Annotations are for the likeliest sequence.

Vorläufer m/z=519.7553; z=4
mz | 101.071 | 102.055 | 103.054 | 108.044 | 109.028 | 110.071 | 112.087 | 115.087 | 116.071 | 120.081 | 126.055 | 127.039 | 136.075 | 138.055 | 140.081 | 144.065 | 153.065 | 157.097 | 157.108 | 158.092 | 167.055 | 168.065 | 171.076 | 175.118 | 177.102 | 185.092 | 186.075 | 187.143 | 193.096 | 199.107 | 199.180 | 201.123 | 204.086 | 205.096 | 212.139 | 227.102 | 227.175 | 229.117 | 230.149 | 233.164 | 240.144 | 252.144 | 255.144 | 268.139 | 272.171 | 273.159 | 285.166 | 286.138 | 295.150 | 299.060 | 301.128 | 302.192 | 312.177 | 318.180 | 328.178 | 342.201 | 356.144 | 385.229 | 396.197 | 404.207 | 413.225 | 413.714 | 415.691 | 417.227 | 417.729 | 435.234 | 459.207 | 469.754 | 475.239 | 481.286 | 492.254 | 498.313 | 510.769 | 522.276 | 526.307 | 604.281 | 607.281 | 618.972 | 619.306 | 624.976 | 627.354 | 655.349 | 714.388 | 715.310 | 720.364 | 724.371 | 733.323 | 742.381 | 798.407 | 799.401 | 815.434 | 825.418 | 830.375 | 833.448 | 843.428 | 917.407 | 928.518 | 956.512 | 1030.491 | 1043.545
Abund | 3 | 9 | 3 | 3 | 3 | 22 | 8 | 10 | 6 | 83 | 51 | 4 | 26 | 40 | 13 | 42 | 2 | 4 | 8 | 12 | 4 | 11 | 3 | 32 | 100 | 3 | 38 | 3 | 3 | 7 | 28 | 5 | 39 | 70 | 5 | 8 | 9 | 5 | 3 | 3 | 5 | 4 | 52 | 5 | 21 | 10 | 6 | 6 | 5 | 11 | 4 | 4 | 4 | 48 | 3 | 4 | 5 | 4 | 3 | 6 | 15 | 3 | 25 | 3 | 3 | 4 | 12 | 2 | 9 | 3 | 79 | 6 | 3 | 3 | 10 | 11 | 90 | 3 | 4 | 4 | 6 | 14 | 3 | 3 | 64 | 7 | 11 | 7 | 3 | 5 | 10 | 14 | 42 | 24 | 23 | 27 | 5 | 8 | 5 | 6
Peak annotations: y1 at 175.118; y2 at 312.177; y3 at 475.239; y4 at 604.281; y5 at 733.323; y6 at 830.375; y6^2 at 415.691; y7 at 917.407; y7^2 at 459.207; y8 at 1030.491; b2 at 285.166; b3 at 413.225; b4 at 526.307; b5 at 655.349; b5^2 at 328.178; b6 at 742.381; b7 at 843.428; b8 at 956.512; b9 at 1043.545; b9^2 at 522.276; y1-H2O at 157.108; y1-NH3 at 158.092; y2-NH3 at 295.150; y5-H2O at 715.310; b2-NH3 at 268.139; b3-NH3 at 396.197; b4-NH3^2 at 255.144; b6-H2O at 724.371; b7-H2O at 825.418; b8-H2O^2 at 469.754; a3 at 385.229; a4 at 498.313; a5 at 627.354; a6 at 714.388; a7 at 815.434; a8 at 928.518; oxonium HexNAc fragment at 138.055; oxonium HexNAc fragment at 144.065; oxonium HexNAc-2H2O at 168.065; oxonium HexNAc-H2O at 186.075; oxonium HexNAc at 204.086; Y0^3 at 624.976; PEE internal at 356.144; immonium Q at 101.071; immonium E at 102.055; immonium H at 110.071; immonium R-NH3 at 112.087; immonium Y at 136.075
Candidate peptides:
* RQQLESTISPEEYHR, carrying O-linked sugar of composition HexNAc1 (+203.079 Da) at an undetermined site (probable, 90%)
Neutral mass: 2074.992 Da

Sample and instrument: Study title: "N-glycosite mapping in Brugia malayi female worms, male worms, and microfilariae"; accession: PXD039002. Derived from Brugia malayi. The sample: material: whole worms; time: adult male; treatment: PNGase F deglycosylation in 18O water; extract: total tryptic peptides (no enrichment). Protease: trypsin. Measurements were performed with Q Exactive as the instrument.